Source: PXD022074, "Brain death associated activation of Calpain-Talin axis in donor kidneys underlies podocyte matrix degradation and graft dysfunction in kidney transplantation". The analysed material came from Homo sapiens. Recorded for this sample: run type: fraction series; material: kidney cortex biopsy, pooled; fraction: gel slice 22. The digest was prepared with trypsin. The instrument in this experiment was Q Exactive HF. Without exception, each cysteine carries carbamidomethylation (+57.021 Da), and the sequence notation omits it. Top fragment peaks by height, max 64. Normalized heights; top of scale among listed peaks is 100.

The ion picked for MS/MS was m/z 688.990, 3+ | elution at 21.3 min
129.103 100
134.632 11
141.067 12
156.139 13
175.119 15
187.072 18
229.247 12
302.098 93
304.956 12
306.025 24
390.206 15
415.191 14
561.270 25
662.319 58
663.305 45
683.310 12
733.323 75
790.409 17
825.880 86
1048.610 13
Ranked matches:
1) ADDLGKGGN[+0.9840]EESTKTGNAGSR (prob. 0.85)
2) none of these (prob. 0.15)
Modified residues: deamidation on N9 | Molecular formula: C80H133N27O37 | Explained intensity: 64% | Backbone bonds with an ion: 10 of 20 | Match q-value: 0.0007 | Organism: Homo sapiens | Order taken from the database: A1-D2, G5-K6, G7-N9, E10-T13, G16-N17, A18-S20
What each peak is:
* 175.12 = y(1)
* 187.07 = b(2)
* 302.10 = b(3)
* 390.21 = y(4)
* 415.19 = b(9)(2+)
* 561.27 = y(6)
* 662.32 = y(7)
* 683.31 = precursor-17(3+)
* 733.32 = y(15)(2+)
* 790.41 = y(8)
* 825.88 = y(17)(2+)